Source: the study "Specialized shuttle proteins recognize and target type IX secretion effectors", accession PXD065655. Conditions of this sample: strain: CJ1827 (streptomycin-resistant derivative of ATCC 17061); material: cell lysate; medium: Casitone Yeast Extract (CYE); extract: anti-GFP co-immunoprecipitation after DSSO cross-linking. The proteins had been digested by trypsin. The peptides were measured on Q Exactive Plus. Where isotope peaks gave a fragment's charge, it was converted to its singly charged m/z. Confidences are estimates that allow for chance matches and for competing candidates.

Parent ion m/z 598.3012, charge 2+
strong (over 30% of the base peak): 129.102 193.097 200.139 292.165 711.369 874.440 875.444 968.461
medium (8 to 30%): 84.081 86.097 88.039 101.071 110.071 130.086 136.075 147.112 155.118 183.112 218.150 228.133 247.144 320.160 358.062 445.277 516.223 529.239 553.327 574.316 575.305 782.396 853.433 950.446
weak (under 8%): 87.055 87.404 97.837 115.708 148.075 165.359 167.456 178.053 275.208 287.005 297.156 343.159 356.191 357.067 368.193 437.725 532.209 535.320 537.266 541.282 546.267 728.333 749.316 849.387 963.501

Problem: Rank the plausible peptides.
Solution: NLS(+27.99)AAADSYKK [strong, 90%]

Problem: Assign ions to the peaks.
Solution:
200.139: a2
968.461: y9
711.369: y6
129.102: y1-H2O
86.097: imm(L/I)
228.133: b2
950.446: y9-H2O
853.433: y8
147.112: y1
84.081: imm(K-NH3)
88.039: imm(D)
136.075: imm(Y)
130.086: y1-NH3
782.396: y7
356.191: y6++
343.159: b3
275.208: y2
541.282: y10++
87.055: a1

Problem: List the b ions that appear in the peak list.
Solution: b2 and b3.